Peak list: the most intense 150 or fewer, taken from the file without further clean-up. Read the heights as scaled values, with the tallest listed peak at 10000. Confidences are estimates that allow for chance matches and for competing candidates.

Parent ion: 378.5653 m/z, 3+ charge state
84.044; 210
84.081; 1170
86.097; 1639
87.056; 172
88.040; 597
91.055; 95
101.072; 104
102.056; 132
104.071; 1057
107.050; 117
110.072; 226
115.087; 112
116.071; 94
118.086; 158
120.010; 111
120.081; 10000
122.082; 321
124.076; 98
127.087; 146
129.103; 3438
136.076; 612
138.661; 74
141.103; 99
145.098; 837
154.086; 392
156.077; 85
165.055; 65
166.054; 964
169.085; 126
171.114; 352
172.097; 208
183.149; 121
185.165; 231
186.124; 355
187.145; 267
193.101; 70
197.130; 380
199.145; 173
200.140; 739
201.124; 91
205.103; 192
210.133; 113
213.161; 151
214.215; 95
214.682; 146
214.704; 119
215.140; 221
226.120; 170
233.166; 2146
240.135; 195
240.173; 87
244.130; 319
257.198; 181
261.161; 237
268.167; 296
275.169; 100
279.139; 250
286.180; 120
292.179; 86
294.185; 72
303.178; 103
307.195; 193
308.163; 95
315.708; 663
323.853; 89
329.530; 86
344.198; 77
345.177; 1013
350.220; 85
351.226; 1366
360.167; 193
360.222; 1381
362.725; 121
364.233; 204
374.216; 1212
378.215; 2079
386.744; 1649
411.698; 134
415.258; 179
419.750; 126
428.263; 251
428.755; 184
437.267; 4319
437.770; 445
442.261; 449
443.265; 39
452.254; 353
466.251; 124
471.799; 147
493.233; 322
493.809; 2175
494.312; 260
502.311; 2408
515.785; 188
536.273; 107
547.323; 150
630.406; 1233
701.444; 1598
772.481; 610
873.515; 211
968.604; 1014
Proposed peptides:
- FLTAAKKARAG 0.99
Modifications: none
Molecular formula: C51H88N16O13
Calculated monoisotopic mass: 1132.6717 Da
Mass error: +2.1 ppm
Share of listed intensity explained: 63%
Backbone bonds with an ion: 8 of 10
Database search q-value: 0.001
From protein: Calmodulin-like protein 5 (CALML5, Q9NZT1)
Protein's organism: Homo sapiens
Precursor neutral mass: 1132.674 Da
Residues the ladder does not order: R9-G11
Identified fragments:
m/z 120.081: imm(F)
m/z 437.267: y9^2
m/z 502.311: y5
m/z 493.809: y10^2
m/z 233.166: a2
m/z 386.744: y8^2
m/z 86.097: imm(L/I)
m/z 701.444: y7
m/z 351.226: y7^2
m/z 630.406: y6
m/z 374.216: y4
m/z 84.081: imm(K-NH3)
m/z 968.604: y10-H2O
m/z 200.140: int. AK
m/z 315.708: y6^2
m/z 772.481: y8
m/z 437.770: y9^2 13C
m/z 197.130: int. LT-H2O
m/z 244.130: int. TAA
m/z 187.145: int. LT-CO
m/z 494.312: y10^2 13C
m/z 428.263: y9-H2O^2
m/z 261.161: b2
m/z 215.140: int. LT
m/z 307.195: y6-NH3^2
m/z 428.755: y9-NH3^2
m/z 257.198: int. KK
m/z 226.120: int. TAA-H2O
m/z 303.178: y3
m/z 344.198: b3-H2O

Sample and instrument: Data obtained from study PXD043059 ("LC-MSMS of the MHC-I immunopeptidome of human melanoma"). Sample: Homo sapiens. Conditions of this sample: extract: MHC class I immunoprecipitated peptides. No enzymatic digestion preceded the measurement of these peptides. Which instrument? orbitrap.